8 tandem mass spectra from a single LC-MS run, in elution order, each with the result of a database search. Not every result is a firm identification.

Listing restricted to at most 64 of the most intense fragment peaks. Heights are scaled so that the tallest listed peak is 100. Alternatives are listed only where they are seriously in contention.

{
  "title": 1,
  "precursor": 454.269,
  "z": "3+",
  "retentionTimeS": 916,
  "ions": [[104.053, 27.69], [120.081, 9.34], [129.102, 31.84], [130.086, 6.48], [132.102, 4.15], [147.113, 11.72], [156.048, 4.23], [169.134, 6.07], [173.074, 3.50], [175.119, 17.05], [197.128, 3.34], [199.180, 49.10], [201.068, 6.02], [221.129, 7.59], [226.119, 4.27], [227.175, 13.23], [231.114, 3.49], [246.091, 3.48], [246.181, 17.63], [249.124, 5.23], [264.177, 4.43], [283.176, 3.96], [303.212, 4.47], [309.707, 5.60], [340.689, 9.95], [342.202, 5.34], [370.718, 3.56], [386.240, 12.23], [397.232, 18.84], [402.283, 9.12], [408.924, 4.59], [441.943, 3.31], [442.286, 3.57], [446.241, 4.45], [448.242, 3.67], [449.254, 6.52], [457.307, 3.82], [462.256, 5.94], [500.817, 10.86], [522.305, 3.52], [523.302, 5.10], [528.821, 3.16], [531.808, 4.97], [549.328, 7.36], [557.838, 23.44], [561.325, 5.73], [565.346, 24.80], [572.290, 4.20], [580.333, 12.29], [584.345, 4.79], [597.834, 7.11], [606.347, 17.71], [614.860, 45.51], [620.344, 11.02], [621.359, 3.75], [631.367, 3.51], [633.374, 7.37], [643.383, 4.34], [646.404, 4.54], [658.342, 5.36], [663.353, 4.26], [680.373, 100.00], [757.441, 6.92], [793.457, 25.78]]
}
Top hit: VPPKGAAPSAVPAAK
Confidence: 75%
Other candidates: nothing close
Peak assignments: y(1)-H2O (129.10); y(1)-NH3 (130.09); y(1) (147.11); a(2) (169.13); b(2) (197.13); y(8)++ (370.72); y(4) (386.24); y(9)-H2O++ (397.23); y(14)++ (631.37); y(7) (643.38); y(9)-H2O (793.46)

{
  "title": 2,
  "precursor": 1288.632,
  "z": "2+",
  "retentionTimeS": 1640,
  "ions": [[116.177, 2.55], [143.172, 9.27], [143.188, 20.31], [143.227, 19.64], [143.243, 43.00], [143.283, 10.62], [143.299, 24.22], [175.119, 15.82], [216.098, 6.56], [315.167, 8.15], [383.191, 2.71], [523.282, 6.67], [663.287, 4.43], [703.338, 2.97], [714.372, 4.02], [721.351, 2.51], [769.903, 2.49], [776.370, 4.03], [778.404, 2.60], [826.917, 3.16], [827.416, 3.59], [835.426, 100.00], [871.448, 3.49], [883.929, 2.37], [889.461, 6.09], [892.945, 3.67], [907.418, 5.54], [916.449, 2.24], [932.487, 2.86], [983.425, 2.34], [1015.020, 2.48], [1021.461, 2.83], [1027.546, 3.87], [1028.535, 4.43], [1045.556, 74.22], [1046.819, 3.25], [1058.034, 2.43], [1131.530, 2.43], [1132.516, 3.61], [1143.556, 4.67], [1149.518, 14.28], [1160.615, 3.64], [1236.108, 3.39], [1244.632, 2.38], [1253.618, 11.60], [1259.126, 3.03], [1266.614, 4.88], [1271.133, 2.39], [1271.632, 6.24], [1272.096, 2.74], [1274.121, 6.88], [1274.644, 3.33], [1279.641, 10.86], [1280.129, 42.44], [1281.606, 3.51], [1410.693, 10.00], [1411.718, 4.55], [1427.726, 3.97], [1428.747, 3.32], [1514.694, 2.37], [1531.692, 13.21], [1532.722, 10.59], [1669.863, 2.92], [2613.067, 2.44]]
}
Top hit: SQVFSTAADNQPAVDIRIC(pam)QGER
Confidence: 70%
Other candidates: nothing close
Peak assignments: y(1) (175.12); b(2) (216.10); b(3) (315.17); internal PAVD (383.19); y(5) (663.29); b(7)-H2O (703.34); y(12)++ (714.37); b(7) (721.35); y(13)-NH3++ (769.90); y(6) (776.37); y(13)++ (778.40); y(14)-NH3++ (826.92); y(14)-NH3++ iso1 (827.42); y(14)++ (835.43); y(15)-H2O++ (883.93); y(15)++ (892.95); b(9) (907.42); y(7) (932.49); b(10) (1021.46); y(8)-H2O (1027.55); y(8)-NH3 (1028.54); y(8) (1045.56); y(9)-NH3 (1143.56); b(11) (1149.52); y(22)-H2O++ (1236.11); p-H2O++ (1279.64); p-NH3++ (1280.13); y(12) (1427.73); b(15)-NH3 (1514.69); b(15) (1531.69); y(14) (1669.86)

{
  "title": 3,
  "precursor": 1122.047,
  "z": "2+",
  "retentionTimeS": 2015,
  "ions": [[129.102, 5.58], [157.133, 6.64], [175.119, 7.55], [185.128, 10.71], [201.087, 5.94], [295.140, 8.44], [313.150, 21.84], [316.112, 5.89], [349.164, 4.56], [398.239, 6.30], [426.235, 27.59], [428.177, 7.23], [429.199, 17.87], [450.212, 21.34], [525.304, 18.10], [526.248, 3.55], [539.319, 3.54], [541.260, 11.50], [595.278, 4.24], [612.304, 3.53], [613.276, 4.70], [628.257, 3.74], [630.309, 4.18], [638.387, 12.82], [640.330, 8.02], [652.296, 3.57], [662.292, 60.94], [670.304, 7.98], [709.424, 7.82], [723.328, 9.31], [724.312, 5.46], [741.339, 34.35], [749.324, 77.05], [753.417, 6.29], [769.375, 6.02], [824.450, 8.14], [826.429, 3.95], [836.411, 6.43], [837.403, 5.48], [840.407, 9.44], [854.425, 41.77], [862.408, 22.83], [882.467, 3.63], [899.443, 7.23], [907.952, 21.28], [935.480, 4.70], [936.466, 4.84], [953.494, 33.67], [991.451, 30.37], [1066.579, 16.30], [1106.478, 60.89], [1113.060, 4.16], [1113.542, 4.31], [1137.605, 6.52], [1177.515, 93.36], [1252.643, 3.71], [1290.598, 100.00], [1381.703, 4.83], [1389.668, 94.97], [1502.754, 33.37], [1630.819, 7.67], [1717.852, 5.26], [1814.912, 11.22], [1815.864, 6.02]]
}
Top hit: LAEDPSQIVLADEISPDTC(pam)R
Confidence: 90%
Other candidates: nothing close
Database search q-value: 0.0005
Peak assignments: a(2) (157.13); y(1) (175.12); b(2) (185.13); internal AE (201.09); internal PSQ-H2O (295.14); internal PSQ (313.15); internal AED (316.11); y(2) (349.16); internal PSQI (426.24); internal DPSQ (428.18); b(4) (429.20); y(3) (450.21); internal PSQIV (525.30); b(5) (526.25); b(6)-H2O (595.28); internal PSQIVL (638.39); y(5) (662.29); b(7)-H2O (723.33); b(7)-NH3 (724.31); b(7) (741.34); y(6) (749.32); a(8) (826.43); b(8)-H2O (836.41); b(8)-NH3 (837.40); b(8) (854.43); y(7) (862.41); y(16)-NH3++ (899.44); y(16)++ (907.95); b(9)-H2O (935.48); b(9)-NH3 (936.47); b(9) (953.49); y(8) (991.45); b(10) (1066.58); y(9) (1106.48); p-NH3++ (1113.54); b(11) (1137.61); y(10) (1177.52); b(12) (1252.64); y(11) (1290.60); y(12) (1389.67); y(13) (1502.75); y(14) (1630.82); y(15) (1717.85)

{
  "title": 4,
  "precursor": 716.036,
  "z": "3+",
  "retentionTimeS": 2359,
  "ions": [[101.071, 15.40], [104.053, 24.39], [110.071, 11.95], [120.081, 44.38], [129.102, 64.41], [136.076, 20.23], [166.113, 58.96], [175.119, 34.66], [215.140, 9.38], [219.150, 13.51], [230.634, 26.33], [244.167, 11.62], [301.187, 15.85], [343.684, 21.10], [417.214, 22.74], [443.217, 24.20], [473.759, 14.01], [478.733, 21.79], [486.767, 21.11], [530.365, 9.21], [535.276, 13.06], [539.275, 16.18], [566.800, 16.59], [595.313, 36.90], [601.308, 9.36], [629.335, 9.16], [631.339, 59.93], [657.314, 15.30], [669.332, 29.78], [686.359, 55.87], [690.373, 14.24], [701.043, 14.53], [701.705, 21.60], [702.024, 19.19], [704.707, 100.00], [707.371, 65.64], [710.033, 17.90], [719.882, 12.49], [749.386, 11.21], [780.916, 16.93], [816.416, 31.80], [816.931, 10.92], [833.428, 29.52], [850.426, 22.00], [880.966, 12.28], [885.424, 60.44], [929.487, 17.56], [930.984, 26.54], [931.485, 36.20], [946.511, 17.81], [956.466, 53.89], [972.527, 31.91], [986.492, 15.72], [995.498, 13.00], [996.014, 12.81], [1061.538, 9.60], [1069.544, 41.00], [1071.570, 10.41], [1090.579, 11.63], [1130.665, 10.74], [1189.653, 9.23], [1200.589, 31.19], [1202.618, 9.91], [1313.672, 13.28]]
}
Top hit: (+26)-CRTQAALDALMIFPEERR
Confidence: 40%
Other candidates: nothing close
Peak assignments: imm Q (101.07); imm M (104.05); imm F (120.08); y(2)++ (166.11); y(1) (175.12); y(3)++ (230.63); y(5)++ (343.68); y(6)++ (417.21); b(8)++ (443.22); y(7)++ (473.76); b(9)++ (478.73); b(10)++ (535.28); y(8)++ (539.28); y(10)++ (631.34); b(6) (657.31); y(5)-NH3 (669.33); y(5) (686.36); p-H2O+++ (710.03); y(13)++ (780.92); y(6) (833.43); b(8) (885.42); y(7)-NH3 (929.49); y(16)++ (930.98); y(16)++ iso1 (931.49); y(7) (946.51); b(9) (956.47); b(17)++ (986.49); b(10) (1069.54); b(11) (1200.59); b(12) (1313.67)

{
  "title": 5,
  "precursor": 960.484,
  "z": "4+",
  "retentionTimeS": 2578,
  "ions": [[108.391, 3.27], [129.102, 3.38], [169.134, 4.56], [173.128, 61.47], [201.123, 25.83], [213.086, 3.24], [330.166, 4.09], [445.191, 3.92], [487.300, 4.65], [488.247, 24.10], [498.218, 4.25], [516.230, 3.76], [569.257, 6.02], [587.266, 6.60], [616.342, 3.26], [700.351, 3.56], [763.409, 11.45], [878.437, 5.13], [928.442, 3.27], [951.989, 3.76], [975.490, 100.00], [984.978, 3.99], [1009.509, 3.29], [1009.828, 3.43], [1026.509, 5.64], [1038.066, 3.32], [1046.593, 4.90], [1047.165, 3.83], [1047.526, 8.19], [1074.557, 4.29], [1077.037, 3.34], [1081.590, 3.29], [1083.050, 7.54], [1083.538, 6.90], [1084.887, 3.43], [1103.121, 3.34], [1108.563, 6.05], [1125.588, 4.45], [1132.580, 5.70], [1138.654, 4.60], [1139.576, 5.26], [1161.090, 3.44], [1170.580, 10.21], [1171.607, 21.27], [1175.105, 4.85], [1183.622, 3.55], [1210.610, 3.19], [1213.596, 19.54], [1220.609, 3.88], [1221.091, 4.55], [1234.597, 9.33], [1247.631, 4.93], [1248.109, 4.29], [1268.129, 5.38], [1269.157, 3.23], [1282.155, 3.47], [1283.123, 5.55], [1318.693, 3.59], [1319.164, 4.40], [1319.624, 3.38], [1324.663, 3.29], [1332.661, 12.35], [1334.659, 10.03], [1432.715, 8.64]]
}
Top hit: TVEDAAILLQAISGHDRKDSTSANC(pam)PVPDFEAALGR
Confidence: 40%
Other candidates: nothing close
Peak assignments: a(2) (173.13); b(2) (201.12); internal PD (213.09); b(3) (330.17); b(4) (445.19); y(5) (487.30); y(9)++ (488.25); b(5)-H2O (498.22); b(5) (516.23); b(6)-H2O (569.26); b(6) (587.27); y(6) (616.34); b(7) (700.35); y(7) (763.41); y(8) (878.44); y(9) (975.49); y(10) (1074.56); y(30)+++ (1084.89); y(31)+++ (1108.56); y(33)+++ (1170.58); y(11) (1171.61); y(34)+++ (1213.60); b(24)++ (1247.63); b(25)++ (1334.66); b(27)++ (1432.72)

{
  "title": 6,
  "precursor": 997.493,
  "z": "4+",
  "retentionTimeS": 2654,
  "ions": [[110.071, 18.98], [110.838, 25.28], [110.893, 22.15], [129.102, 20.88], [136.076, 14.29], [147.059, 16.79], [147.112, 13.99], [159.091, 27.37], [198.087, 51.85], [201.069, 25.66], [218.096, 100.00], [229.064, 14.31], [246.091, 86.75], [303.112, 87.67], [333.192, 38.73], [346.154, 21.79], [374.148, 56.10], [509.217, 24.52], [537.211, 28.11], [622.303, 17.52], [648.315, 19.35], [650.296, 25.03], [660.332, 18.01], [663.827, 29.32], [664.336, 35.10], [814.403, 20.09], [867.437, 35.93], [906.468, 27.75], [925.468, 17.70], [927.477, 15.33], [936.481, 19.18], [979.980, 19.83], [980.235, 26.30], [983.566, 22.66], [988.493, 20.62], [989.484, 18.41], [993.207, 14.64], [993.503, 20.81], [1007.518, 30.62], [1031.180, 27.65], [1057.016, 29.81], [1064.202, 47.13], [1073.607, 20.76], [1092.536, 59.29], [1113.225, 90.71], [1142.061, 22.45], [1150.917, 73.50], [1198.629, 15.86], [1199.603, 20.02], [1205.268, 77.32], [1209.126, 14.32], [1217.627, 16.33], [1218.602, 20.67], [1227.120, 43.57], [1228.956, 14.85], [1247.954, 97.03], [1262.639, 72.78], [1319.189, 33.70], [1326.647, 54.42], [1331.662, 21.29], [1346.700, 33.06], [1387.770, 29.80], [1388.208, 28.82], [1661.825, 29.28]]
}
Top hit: AC(pam)GAYLFVDMAHIAGLVAGGQHPNPVPHADFVSSTTHK
Confidence: 75%
Other candidates: nothing close
Peak assignments: imm H (110.07); y(1)-H2O (129.10); imm Y (136.08); y(1) (147.11); a(2) (218.10); b(2) (246.09); b(3) (303.11); a(4) (346.15); b(4) (374.15); a(5) (509.22); b(5) (537.21); a(6) (622.30); b(6) (650.30); y(6) (660.33); y(12)++ (663.83); y(16)++ (867.44); y(8) (906.47); y(27)+++ (925.47); b(29)+++ (989.48); y(30)+++ (1031.18); y(20)++ (1057.02); y(31)+++ (1064.20); y(10) (1092.54); y(32)+++ (1113.23); y(22)++ (1142.06); y(33)+++ (1150.92); y(23)++ (1198.63); y(34)+++ (1205.27); y(24)-NH3++ (1218.60); y(24)++ (1227.12); y(35)+++ (1228.96); y(36)+++ (1247.95); y(25)++ (1262.64); y(26)++ (1319.19); y(12) (1326.65)

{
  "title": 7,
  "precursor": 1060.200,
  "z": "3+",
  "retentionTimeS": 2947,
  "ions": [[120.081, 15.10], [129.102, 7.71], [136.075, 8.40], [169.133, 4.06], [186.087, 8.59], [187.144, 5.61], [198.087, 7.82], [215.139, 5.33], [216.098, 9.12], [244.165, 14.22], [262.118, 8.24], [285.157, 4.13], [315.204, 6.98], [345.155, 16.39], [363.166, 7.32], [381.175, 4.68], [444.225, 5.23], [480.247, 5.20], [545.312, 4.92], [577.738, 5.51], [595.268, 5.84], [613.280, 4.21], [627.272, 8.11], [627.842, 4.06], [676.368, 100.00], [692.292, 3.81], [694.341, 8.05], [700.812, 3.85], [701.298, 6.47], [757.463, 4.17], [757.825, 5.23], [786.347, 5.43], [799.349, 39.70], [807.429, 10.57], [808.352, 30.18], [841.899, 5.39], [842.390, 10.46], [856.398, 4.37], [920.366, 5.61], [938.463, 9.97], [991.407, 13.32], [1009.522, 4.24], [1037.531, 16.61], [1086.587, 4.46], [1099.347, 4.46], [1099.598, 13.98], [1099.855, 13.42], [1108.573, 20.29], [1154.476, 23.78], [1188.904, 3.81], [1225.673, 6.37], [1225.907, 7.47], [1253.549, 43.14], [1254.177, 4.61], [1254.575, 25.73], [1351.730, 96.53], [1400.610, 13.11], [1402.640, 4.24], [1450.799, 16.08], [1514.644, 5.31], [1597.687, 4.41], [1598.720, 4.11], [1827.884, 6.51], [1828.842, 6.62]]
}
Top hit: TLC(pam)CSHGFAYVFNTIVPPADVDVIMVAPK
Confidence: 65%
Other candidates: nothing close
Peak assignments: imm F (120.08); y(1)-H2O (129.10); imm Y (136.08); a(2) (187.14); internal NT-H2O (198.09); b(2) (215.14); internal NT (216.10); y(2) (244.17); internal FN (262.12); y(3) (315.20); internal FNT-H2O (345.16); internal FNT (363.17); internal PPAD (381.18); internal PPADV (480.25); y(5) (545.31); b(10)++ (577.74); internal PPADVD (595.27); b(11)++ (627.27); y(12)++ (627.84); y(13)++ (676.37); b(12)++ (700.81); y(7) (757.46); b(13)++ (757.83); b(14)-H2O++ (799.35); b(14)++ (808.35); b(15)-NH3++ (856.40); b(8) (920.37); b(9) (991.41); y(10) (1086.59); b(10) (1154.48); b(11) (1253.55); y(13) (1351.73); b(12) (1400.61); y(14) (1450.80); b(13) (1514.64); b(14)-H2O (1597.69); b(16) (1827.88)

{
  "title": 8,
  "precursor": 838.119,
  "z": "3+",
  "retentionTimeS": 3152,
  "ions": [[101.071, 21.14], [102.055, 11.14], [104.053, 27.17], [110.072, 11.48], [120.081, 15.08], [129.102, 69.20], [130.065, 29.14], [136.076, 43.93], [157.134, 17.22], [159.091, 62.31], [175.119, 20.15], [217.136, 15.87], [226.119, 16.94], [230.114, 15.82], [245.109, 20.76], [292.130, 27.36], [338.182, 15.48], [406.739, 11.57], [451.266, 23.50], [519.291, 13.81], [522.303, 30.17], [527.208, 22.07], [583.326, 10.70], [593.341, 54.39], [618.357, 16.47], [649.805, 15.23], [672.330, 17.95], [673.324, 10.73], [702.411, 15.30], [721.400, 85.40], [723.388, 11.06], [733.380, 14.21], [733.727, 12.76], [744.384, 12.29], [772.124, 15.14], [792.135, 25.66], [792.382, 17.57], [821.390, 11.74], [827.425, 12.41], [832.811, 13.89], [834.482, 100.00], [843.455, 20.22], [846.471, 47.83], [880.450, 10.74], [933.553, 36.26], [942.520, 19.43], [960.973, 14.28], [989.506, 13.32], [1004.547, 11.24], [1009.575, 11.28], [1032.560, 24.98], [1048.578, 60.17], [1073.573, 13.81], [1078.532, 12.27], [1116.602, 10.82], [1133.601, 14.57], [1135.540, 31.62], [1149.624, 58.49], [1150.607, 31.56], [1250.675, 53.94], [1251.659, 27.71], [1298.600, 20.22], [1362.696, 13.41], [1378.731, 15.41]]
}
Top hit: YQKVVDIWTQTTDVIQAALYR at M+1
Confidence: 99%
Other candidates: nothing close
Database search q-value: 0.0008
Peak assignments: imm Q (101.07); imm Y (136.08); imm W (159.09); y(1) (175.12); internal TQ (230.11); b(2) (292.13); y(2) (338.18); y(3) (451.27); b(4) (519.29); y(4) (522.30); y(5) (593.34); b(5) (618.36); y(6) (721.40); b(6) (733.38); y(7) (834.48); b(7) (846.47); y(8) (933.55); b(8) (1032.56); y(9) (1048.58); b(9) (1133.60); y(10) (1149.62); y(11) (1250.68); b(11) (1362.70); y(12) (1378.73)

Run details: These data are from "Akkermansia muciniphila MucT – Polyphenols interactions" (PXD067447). The sample originates from Akkermansia muciniphila ATCC BAA-835. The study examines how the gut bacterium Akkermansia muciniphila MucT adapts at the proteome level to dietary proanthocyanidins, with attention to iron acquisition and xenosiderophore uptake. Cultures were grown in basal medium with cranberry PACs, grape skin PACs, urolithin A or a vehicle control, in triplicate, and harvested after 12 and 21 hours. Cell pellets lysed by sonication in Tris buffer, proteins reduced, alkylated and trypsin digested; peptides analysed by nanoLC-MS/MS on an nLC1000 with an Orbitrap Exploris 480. Recorded for this sample: strain: MucT (ATCC BAA-835); material: cells; medium: basal medium; treatment: vehicle control; time: 12 h. Proteins were cut into peptides with trypsin. Measured on Orbitrap Exploris 480 (HCD).